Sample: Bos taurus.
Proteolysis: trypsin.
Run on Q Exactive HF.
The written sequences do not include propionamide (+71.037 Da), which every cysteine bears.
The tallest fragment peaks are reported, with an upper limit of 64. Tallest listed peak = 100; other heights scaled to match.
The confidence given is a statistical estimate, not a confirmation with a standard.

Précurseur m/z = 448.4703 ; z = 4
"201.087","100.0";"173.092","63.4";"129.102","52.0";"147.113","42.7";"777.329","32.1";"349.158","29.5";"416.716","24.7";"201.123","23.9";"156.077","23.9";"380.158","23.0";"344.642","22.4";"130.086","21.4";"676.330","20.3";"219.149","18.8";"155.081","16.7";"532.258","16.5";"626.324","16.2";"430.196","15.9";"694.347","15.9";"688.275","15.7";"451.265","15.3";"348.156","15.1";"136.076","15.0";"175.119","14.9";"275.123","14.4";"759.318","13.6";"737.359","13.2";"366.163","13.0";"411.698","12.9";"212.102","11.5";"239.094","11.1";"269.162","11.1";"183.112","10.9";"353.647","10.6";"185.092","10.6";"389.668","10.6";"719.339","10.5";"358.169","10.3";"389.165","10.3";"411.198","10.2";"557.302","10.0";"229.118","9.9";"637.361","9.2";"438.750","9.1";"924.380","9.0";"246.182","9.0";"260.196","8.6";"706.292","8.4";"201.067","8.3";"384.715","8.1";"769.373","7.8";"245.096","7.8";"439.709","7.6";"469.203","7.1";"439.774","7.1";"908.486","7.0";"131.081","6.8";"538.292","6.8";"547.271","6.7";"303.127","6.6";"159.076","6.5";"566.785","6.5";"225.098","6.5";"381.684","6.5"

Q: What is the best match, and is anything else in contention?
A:
1. HHSDAGTAFIQTQQLH	99%

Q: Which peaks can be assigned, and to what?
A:
| m/z | ion |
|---|---|
| 156.077 | y1 |
| 269.162 | y2 |
| 626.324 | y5 |
| 275.123 | b2 |
| 239.094 | b4 2+ |
| 303.127 | b6 2+ |
| 706.292 | b7 |
| 353.647 | b7 2+ |
| 777.329 | b8 |
| 389.165 | b8 2+ |
| 924.380 | b9 |
| 737.359 | y6-NH3 |
| 688.275 | b7-H2O |
| 344.642 | b7-H2O 2+ |
| 759.318 | b8-H2O |
| 380.158 | b8-H2O 2+ |
| 358.169 | internal QTQ |

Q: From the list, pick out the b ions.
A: b2, b4, b6, b7, b8 and b9.

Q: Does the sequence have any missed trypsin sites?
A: Zero.

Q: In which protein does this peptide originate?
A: Pyruvate kinase (PKM2, Q3ZC87), residues 38 to 53 (shared; other genes: 1).